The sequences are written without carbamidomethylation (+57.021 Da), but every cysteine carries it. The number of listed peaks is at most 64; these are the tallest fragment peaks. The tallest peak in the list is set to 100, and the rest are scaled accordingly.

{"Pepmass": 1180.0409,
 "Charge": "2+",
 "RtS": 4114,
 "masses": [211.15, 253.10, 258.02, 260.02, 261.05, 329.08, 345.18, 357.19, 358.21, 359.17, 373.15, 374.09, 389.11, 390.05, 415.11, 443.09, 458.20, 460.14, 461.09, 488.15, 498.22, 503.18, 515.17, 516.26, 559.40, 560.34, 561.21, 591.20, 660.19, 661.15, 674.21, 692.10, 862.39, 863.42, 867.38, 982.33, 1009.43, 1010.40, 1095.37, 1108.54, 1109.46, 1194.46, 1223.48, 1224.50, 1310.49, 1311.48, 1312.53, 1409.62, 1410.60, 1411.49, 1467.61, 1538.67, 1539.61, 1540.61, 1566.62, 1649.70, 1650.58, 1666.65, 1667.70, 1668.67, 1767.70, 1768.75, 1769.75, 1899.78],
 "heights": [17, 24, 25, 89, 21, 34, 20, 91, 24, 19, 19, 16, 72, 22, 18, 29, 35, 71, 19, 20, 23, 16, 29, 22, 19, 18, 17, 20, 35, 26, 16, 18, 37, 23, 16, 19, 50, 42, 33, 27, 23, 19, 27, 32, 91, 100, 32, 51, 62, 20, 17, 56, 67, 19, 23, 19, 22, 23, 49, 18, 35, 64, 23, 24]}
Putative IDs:
1. MQEAMTQ(deam)EVSDVFSDTTTPIK - 45%
2. MQEAMTQEVSDVFSDTTTPIK via the M+1 peak - 40%
Precursor neutral mass: 2358.067 Da
Fragment ions for the leading candidate: 1310.49 (y12), 357.19 (y3), 260.02 (b2 or y2), 389.11 (b3), 460.14 (b4), 1539.61 (y14 13C), 1768.75 (y16), 1538.67 (y14), 1409.62 (y13), 1009.43 (y9), 1667.70 (y15), 862.39 (y8), 458.20 (y4), 660.19 (y6), 443.09 (b4-NH3), 1223.48 (y11), 1108.54 (y10), 1899.78 (y17), 358.21 (y3 13C), 1109.46 (y10 13C), 1769.75 (y16 13C), 863.42 (y8 13C), 1566.62 (b14-H2O), 390.05 (b3 13C), 591.20 (b5), 1649.70 (y15-H2O), 461.09 (b4 13C), 559.40 (y5), 1668.67 (y15 13C), 692.10 (b6), 674.21 (b6-H2O)

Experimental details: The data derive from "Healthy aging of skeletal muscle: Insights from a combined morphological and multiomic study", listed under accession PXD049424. Species: Homo sapiens. Experimental condition: material: skeletal muscle biopsy; clinical group: healthy (no neuromuscular disorder); extract: whole tissue protein lysate, tryptic digest. Proteins were proteolysed with trypsin. MS2 spectra: HCD, acquired on Orbitrap Fusion Lumos. The fragment scans are low resolution (about ±0.5 m/z).